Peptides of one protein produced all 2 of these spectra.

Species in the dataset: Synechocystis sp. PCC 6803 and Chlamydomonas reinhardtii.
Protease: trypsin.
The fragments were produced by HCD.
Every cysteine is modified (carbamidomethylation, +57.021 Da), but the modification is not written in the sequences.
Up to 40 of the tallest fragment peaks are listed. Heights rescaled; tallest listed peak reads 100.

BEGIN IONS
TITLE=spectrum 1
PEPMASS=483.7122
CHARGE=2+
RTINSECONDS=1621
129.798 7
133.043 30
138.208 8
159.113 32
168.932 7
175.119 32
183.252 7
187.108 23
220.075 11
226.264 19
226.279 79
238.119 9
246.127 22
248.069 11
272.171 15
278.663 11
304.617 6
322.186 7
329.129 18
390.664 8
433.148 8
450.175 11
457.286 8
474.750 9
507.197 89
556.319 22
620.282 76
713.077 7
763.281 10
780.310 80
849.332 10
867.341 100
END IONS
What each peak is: 175.119: y1; 450.175: y3; 507.197: y4; 620.282: y5; 780.310: y6; 390.664: y6^2+; 867.341: y7; 187.108: b2; 433.148: y3-NH3; 763.281: y6-NH3; 849.332: y7-H2O; 329.129: b3-H2O; 159.113: a2; 220.075: internal SC-CO; 248.069: internal SC; 133.043: imm. C(cam)
Likeliest peptide: VSCLGCDR, confident

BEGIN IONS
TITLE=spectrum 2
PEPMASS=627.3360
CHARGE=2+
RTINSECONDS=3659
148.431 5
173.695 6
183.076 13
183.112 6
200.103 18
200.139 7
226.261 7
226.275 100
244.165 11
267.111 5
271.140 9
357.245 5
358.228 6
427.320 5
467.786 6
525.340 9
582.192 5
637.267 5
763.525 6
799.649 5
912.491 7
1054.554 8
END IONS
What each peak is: 244.165: y2; 357.245: y3; 525.340: y5; 912.491: y8; 200.103: b2; 271.140: b3; 183.076: b2-NH3
Likeliest peptide: AQAASWNPALPK, confident

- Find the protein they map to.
  Uncharacterized protein (CHLRE_06g301450v5, A0A2K3DR01, Chlamydomonas reinhardtii).

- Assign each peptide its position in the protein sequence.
  VSCLGCDR (200-207), AQAASWNPALPK (369-380).

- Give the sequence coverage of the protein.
  The coverage comes to 20 of 696 residues, or 3%.